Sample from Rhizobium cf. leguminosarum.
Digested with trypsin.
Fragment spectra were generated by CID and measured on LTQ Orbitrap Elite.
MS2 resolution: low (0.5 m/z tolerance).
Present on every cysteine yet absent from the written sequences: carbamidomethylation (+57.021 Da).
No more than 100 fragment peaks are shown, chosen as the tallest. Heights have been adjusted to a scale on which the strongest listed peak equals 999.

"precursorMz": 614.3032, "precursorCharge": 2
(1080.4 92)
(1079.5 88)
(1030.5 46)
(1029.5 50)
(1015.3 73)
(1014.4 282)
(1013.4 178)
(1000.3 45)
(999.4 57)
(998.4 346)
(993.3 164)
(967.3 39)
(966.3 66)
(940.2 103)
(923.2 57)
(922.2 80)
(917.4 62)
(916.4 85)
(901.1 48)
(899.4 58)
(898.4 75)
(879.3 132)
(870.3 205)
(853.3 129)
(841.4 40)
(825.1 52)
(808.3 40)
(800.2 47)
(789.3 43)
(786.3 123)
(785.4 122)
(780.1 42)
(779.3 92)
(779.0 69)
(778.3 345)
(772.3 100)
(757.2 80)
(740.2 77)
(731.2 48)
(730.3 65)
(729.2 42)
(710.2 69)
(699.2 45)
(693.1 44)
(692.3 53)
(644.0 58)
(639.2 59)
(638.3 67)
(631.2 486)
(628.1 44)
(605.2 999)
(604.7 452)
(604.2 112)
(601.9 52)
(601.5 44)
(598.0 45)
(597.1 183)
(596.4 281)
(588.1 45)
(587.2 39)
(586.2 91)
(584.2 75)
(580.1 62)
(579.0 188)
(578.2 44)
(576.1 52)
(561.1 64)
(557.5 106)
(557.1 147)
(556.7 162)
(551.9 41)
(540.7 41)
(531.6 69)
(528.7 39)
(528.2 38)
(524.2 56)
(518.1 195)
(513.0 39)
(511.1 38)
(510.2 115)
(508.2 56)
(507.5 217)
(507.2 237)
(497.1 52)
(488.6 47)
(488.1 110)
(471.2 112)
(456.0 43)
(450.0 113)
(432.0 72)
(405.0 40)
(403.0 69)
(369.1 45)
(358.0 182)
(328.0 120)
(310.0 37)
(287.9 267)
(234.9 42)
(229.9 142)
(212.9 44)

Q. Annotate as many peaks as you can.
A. 287.9 (y2), 403.0 (y3), 518.1 (y4), 631.2 (y5), 778.3 (y6), 879.3 (y7), 993.3 (y8), 1080.4 (y9), 450.0 (b4), 597.1 (b5), 710.2 (b6), 940.2 (b8), 432.0 (b4-18), 579.0 (b5-18), 692.3 (b6-18), 922.2 (b8-18), 605.2 (precursor-18^2), 598.0 (b5 iso1)

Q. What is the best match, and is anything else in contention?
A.
- FSNTFLDDIR | very strong

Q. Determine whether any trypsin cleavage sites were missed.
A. Missed cleavages: none.

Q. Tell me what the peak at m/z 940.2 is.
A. That peak, m/z 940.2, is b8: the first 8 residues (FSNTFLDD), charge 1+.

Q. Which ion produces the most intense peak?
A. The annotation at m/z 605.2 is precursor-18^2, which stands for the whole peptide after loss of water.

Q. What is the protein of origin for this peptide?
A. DNA primase (dnaG, A0A4Q8Y0X2, Rhizobium leguminosarum), residues 3 to 12 (not unique: other genes encoding it, 1).